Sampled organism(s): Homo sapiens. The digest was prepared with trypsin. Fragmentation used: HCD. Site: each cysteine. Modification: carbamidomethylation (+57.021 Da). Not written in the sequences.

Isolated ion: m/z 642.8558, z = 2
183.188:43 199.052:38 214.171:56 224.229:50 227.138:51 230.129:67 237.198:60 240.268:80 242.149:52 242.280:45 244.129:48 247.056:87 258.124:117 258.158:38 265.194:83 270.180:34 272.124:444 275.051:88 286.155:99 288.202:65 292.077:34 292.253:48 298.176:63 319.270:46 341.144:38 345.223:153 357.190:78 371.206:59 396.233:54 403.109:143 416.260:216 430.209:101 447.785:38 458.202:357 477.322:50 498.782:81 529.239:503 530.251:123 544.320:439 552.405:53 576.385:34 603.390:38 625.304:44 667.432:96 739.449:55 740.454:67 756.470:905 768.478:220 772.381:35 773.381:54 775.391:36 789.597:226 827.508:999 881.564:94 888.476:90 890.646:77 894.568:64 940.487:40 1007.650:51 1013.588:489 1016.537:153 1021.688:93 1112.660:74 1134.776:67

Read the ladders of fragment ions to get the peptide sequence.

Taking the precursor at m/z 642.8558 with its charge of 2+, we get a neutral mass of 1283.697 Da.

We read the y series from the C-terminus, starting from water plus a proton (19.018):
y2 288.202: +269.184 = a mass that would fit L/I + R
y3 345.223: +57.021 = G
y4 416.260: +71.037 = A
y5 544.320: +128.060 = Q
y7 756.470: +212.150 = a mass that would fit L/I + V
y8 827.508: +71.038 = A
y9 1013.588: +186.080 = W
y10 1112.660: +99.072 = V
Gap between the last y ion and the whole peptide (MH+): 172.04 = a mass that would fit D + G

Reading from the N-terminal end, the b series starts at a proton (1.007):
b2 272.124: +271.117 = a mass that would fit D + R
b3 458.202: +186.078 = W
b4 529.239: +71.037 = A
b ion 940.487: +411.248 = an unassigned stretch
Final b -> MH+ less water: 326.21 = an unassigned stretch

Together the steps give <172.04>VWA<212.150>QAG<269.184>, with each open stretch written as its mass.

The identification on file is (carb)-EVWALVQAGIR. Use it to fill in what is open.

The gap of 172.04 is (carb)-E, calculated 172.048.
The gap of 212.150 is LV, calculated 212.152.
The gap of 269.184 is IR, calculated 269.185.
Peptide mass: 1283.699 Da (calculated).

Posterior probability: 0.99
Labelled peaks: 230.129 [internal WA-CO], 242.149 [internal AGI], 244.129 [a2+], 258.124 [internal WA], 258.158 [internal VW-CO], 272.124 [b2+], 286.155 [internal VW], 288.202 [y2+], 345.223 [y3+], 357.190 [internal VWA], 371.206 [internal WAL], 416.260 [y4+], 430.209 [a3+], 458.202 [b3+], 498.782 [y9-NH3++], 529.239 [b4+], 544.320 [y5+], 739.449 [y7-NH3+], 756.470 [y7+], 827.508 [y8+], 940.487 [b8+], 1013.588 [y9+], 1112.660 [y10+]